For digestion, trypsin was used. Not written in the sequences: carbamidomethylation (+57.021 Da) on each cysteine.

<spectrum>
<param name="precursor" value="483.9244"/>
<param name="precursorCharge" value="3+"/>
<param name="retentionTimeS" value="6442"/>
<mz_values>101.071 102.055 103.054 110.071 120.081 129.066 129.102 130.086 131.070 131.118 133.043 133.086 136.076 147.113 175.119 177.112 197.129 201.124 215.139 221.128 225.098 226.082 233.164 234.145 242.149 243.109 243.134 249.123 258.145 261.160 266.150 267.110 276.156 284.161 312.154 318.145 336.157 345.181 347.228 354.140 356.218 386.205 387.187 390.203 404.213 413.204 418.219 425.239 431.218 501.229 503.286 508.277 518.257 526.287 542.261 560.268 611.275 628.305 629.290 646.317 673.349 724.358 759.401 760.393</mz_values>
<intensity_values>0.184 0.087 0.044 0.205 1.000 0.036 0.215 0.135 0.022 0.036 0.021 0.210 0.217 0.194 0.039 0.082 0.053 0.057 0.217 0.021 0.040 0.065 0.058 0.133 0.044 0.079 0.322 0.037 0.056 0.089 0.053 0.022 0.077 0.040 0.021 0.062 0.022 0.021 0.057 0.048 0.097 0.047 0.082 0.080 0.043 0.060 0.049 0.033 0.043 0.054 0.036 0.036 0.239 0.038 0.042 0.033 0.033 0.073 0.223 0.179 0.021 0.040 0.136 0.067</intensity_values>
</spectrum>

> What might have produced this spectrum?
LEISTFLQNQEK
Probability correct: 99%

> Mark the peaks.
Imm-F: 120.081
b2: 243.134
y4: 518.257
y5-NH3: 629.290
a2: 215.139
y1-H2O: 129.102
y1: 147.113
Imm-Q: 101.071
y5: 646.317
y6: 759.401
y1-NH3: 130.086
b3: 356.218
int FL: 261.160
Imm-E: 102.055
y3-NH3: 387.187
int QN: 243.109
y2: 276.156
y5-H2O: 628.305
int STF-H2O: 318.145
int FL-CO: 233.164
int IS: 201.124
y2-H2O: 258.145
y4-NH3: 501.229
y3-H2O: 386.205
int LQ: 242.149
y3: 404.213
b5-H2O: 526.287
int TF: 249.123
b4-H2O: 425.239
int STF: 336.157
b6-H2O: 673.349
int TF-CO: 221.128

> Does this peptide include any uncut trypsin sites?
None were missed.